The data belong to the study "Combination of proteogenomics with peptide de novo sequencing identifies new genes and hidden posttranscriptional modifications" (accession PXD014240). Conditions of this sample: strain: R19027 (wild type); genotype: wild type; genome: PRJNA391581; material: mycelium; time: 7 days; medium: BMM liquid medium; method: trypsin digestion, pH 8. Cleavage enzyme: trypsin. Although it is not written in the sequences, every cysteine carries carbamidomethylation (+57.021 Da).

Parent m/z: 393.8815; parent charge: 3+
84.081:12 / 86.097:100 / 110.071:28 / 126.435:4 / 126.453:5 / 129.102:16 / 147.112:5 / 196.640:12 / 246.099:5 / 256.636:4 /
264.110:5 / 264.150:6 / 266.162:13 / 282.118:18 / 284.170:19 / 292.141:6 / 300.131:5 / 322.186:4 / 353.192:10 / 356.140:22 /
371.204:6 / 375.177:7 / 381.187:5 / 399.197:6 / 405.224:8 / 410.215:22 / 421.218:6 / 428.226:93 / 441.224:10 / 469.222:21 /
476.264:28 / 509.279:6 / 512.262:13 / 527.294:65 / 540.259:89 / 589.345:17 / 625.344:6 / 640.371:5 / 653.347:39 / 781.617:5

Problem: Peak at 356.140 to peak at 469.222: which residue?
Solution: A gap of 113.082 fits leucine or isoleucine (L/I), residue mass 113.084.

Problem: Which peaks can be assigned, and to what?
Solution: 147.112 is y1; 284.170 is y2; 371.204 is y3; 428.226 is y4; 527.294 is y5; 264.150 is y5++; 640.371 is y6; 356.140 is b3; 469.222 is b4; 540.259 is b5; 653.347 is b6; 405.224 is b8++; 129.102 is y1-H2O; 266.162 is y2-H2O; 353.192 is y3-H2O; 410.215 is y4-H2O; 509.279 is y5-H2O; 292.141 is b3-CH4SO; 476.264 is b5-CH4SO; 589.345 is b6-CH4SO; 512.262 is a5; 625.344 is a6; 264.110 is int GSH-H2O; 282.118 is int GSH; 322.186 is int AHL; 381.187 is int VGSH; 84.081 is immonium K-NH3; 86.097 is immonium L/I; 110.071 is immonium H

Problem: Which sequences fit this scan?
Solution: {"M[Oxidation]AHLAIVGSHK": "very high, 99%"}